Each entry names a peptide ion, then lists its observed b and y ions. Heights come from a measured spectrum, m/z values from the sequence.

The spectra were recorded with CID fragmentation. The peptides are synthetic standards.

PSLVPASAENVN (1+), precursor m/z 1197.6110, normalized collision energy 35
565.334;70 <b6>
652.366;140 <b7>
723.404;90 <b8>
801.374;1000 <y8>
852.446;210 <b9>
900.442;170 <y9>
966.489;200 <b10>
1065.557;960 <b11>

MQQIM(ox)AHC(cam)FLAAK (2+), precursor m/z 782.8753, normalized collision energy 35
260.106;222 <b2>
289.187;222 <y3>
388.165;444 <b3>
402.271;111 <y4>
501.249;222 <b4>
508.709;111 <b8^2>
549.340;222 <y5>
638.785;222 <b10^2>
648.284;222 <b5>
653.326;889 <y11^2>
674.304;222 <b11^2>
709.370;1000 <y6>
717.355;222 <y12^2>
719.321;556 <b6>
846.429;667 <y7>
856.380;333 <b7>
917.466;889 <y8>
1016.411;111 <b8>
1064.502;889 <y9>
1163.479;111 <b9>
1177.586;444 <y10>
1276.563;444 <b10>
1305.644;333 <y11>
1347.601;444 <b11>
1418.638;222 <b12>

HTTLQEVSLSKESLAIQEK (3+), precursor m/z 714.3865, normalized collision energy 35
239.114;120 <b2>
276.155;80 <y2>
340.162;40 <b3>
355.677;80 <b6^2>
404.214;200 <y3>
405.211;80 <b7^2>
448.727;280 <b8^2>
453.246;40 <b4>
459.251;80 <y8^2>
505.269;80 <b9^2>
517.298;240 <y4>
523.298;200 <y9^2>
548.785;120 <b10^2>
566.814;320 <y10^2>
581.304;120 <b5>
588.335;400 <y5>
612.833;200 <b11^2>
623.356;280 <y11^2>
666.872;360 <y12^2>
677.354;440 <b12^2>
701.419;360 <y6>
777.412;280 <b14^2>
780.928;160 <y14^2>
788.451;560 <y7>
809.415;440 <b7>
812.931;240 <b15^2>
844.957;200 <y15^2>
869.473;280 <b16^2>
896.447;200 <b8>
901.499;480 <y16^2>
917.494;1000 <y8>
933.502;240 <b17^2>
952.023;600 <y17^2>
998.023;200 <b18^2>
1002.547;960 <y18^2>
1009.531;320 <b9>
1045.589;200 <y9>
1096.563;120 <b10>
1132.621;200 <y10>
1224.658;40 <b11>
1245.705;80 <y11>
1332.737;80 <y12>

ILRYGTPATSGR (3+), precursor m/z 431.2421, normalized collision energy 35
175.119;50 <y1>
210.614;30 <y4^2>
227.175;30 <b2>
232.140;30 <y2>
273.674;10 <b4^2>
294.659;1000 <y6^2>
302.184;20 <b5^2>
319.172;100 <y3>
345.182;30 <y7^2>
352.708;180 <b6^2>
373.693;40 <y8^2>
383.277;30 <b3>
401.235;130 <b7^2>
420.220;400 <y4>
436.753;30 <b8^2>
455.225;30 <y9^2>
487.277;80 <b9^2>
491.257;160 <y5>
530.793;40 <b10^2>
533.275;160 <y10^2>
546.340;50 <b4>
559.304;10 <b11^2>
588.310;160 <y6>
589.817;80 <y11^2>
603.361;40 <b5>
704.409;520 <b6>

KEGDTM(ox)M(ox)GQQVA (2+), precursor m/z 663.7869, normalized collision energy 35
258.145;78 <b2>
315.166;20 <b3>
317.182;39 <y3>
413.159;20 <b7^2>
430.193;59 <b4>
502.262;20 <y5>
505.700;59 <b9^2>
531.241;39 <b5>
569.729;510 <b10^2>
619.263;1000 <b11^2>
649.297;39 <y6>
678.276;78 <b6>
796.333;20 <y7>
825.312;98 <b7>
882.333;59 <b8>
897.380;39 <y8>
1010.392;177 <b9>
1012.407;216 <y9>
1069.429;333 <y10>
1138.450;98 <b10>
1198.471;333 <y11>

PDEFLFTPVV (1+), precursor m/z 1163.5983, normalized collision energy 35
342.130;20 <b3>
415.255;78 <y4>
489.198;177 <b4>
562.324;39 <y5>
602.282;235 <b5>
675.408;59 <y6>
749.350;510 <b6>
822.476;235 <y7>
850.398;1000 <b7>
947.451;59 <b8>
1046.519;373 <b9>

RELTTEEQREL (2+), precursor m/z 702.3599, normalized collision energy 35
286.151;120 <b2>
399.235;80 <b3>
417.246;80 <y3>
430.211;20 <b7^2>
500.283;100 <b4>
503.246;60 <y8^2>
545.304;1000 <y4>
559.788;20 <y9^2>
572.291;520 <b9^2>
601.330;120 <b5>
624.309;180 <y10^2>
636.813;820 <b10^2>
674.347;380 <y5>
730.373;480 <b6>
803.389;40 <y6>
859.416;920 <b7>
904.437;20 <y7>
987.474;260 <b8>
1005.485;80 <y8>
1118.569;140 <y9>
1247.611;180 <y10>

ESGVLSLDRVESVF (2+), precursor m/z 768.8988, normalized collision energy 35
265.155;60 <y2>
352.187;60 <y3>
373.172;50 <b4>
479.254;20 <b9^2>
481.229;80 <y4>
482.759;30 <y8^2>
486.256;80 <b5>
528.788;70 <b10^2>
573.288;30 <b6>
580.298;50 <y5>
582.817;20 <y10^2>
593.309;110 <b11^2>
632.351;30 <y11^2>
636.825;630 <b12^2>
660.862;30 <y12^2>
686.372;1000 <b7>
704.378;30 <y13^2>
736.399;110 <y6>
801.399;50 <b8>
851.426;180 <y7>
957.500;120 <b9>
964.510;130 <y8>
1051.542;330 <y9>
1056.568;370 <b10>
1164.626;240 <y10>
1185.611;500 <b11>
1272.643;230 <b12>
1320.716;20 <y12>
1371.711;40 <b13>

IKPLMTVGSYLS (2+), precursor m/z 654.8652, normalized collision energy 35
242.186;167 <b2>
339.239;167 <b3>
526.251;500 <y5>
545.802;167 <b10^2>
583.364;250 <b5>
598.323;167 <y11^2>
602.344;667 <b11^2>
625.319;83 <y6>
726.367;250 <y7>
783.480;333 <b7>
857.407;83 <y8>
927.533;83 <b9>
1067.544;1000 <y10>
1090.597;417 <b10>

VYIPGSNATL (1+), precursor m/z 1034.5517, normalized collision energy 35
659.336;1000 <y7>
731.372;20 <b7>
772.420;200 <y8>
802.409;100 <b8>
903.457;110 <b9>